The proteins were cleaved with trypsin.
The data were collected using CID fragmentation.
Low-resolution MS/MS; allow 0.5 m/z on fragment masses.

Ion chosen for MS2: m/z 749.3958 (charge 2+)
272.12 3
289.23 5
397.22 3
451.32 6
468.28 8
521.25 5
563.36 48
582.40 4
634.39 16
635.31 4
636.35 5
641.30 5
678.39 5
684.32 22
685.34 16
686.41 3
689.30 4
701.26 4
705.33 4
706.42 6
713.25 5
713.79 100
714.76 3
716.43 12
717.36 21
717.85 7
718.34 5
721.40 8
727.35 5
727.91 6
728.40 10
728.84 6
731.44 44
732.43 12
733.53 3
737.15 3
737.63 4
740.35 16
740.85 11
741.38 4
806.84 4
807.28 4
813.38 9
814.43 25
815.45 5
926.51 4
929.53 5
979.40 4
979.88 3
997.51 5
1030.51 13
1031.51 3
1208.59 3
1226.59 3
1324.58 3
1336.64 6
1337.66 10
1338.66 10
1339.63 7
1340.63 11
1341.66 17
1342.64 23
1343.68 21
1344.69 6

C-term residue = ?
R = arginine.

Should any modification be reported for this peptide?
Yes, record a TMTpro tag on the N-terminus.

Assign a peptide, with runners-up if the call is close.
[TMTpro]-YTDELATQPR, confident, 99%

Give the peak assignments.
272.12 (y2), 468.28 (b1), 684.32 (b3), 740.35 (precursor-18(2+)), 813.38 (b4), 814.43 (y7), 815.45 (y7 M+1), 926.51 (b5), 929.53 (y8), 997.51 (b6), 1030.51 (y9), 1031.51 (y9 M+1), 1208.59 (b8-18), 1226.59 (b8)

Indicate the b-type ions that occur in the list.
b1, b3, b4, b5, b6 and b8.

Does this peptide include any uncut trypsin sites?
Missed cleavages: none.

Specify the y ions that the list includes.
y2, y7, y8 and y9.

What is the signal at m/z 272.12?
That peak, m/z 272.12, is y2: the last 2 residues (PR), charge 1+.